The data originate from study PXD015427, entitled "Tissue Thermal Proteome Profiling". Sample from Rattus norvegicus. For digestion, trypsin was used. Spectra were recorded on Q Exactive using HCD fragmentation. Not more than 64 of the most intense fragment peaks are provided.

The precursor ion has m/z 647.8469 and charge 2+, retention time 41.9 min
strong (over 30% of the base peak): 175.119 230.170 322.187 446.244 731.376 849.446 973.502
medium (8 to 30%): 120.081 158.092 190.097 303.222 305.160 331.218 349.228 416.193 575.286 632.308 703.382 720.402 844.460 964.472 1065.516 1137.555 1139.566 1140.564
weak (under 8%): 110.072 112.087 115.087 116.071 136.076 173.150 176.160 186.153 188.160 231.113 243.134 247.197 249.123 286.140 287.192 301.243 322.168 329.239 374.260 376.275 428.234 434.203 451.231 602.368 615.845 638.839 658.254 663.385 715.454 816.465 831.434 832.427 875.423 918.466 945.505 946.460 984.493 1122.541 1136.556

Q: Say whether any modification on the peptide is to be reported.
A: Yes, the peptide has a TMT 6/10/11-plex tag on the N-terminus and deamidation on N2.

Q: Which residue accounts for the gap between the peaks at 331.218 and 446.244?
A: The separation is 115.026, consistent with asparagine (N) with deamidation at residue mass 115.027.

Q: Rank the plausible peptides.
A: (+229.16)-TN(+0.98)EGVIEFR
Confidence in the match: 99%

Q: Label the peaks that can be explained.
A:
y(1) 175.119
y(2) 322.187
y(3) 451.231
y(5) 663.385
y(6) 720.402
y(7) 849.446
y(8) 964.472
b(1) 331.218
b(2) 446.244
b(3) 575.286
b(4) 632.308
b(5) 731.376
b(6) 844.460
b(7) 973.502
y(1)-NH3 158.092
y(2)-NH3 305.160
y(3)-NH3 434.203
y(6)-NH3 703.382
y(7)-H2O 831.434
y(8)-H2O 946.460
b(2)-H2O 428.234
a(1) 303.222
a(6) 816.465
a(7) 945.505
parent-H2O^2 638.839
IE internal 243.134
EGV internal 286.140
imm. R-NH3 112.087
imm. F 120.081
tag ion 230.170

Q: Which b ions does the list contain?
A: b1, b2, b3, b4, b5, b6 and b7.

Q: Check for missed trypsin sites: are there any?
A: No.